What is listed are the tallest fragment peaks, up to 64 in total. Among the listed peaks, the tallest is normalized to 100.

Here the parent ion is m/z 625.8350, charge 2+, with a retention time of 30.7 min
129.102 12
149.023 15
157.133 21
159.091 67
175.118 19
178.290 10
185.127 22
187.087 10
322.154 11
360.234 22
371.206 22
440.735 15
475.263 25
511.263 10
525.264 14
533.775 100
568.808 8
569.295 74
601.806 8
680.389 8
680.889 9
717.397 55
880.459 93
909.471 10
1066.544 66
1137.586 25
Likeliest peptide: IAWYK[GG]DGKR (confidence 99%)
Monoisotopic mass: 1249.6568 Da | Intensity explained: 85% | Protein: Titin (Ttn, A2ASS6) | Residues whose order the peaks leave open: G7-K8
Annotation: 175.118 y1+; 360.234 y3+; 475.263 y4+; 717.397 y5+; 880.459 y6+; 440.735 y6++; 1066.544 y7+; 533.775 y7++; 1137.586 y8+; 569.295 y8++; 185.127 b2+; 371.206 b3+; 525.264 y7-NH3++; 157.133 a2+; 159.091 imm. W

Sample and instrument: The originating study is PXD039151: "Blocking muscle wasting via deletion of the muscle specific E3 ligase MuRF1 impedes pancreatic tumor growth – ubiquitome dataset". Taxonomy: Mus musculus. Protease: trypsin. Which instrument and fragmentation? Orbitrap Fusion Lumos and HCD.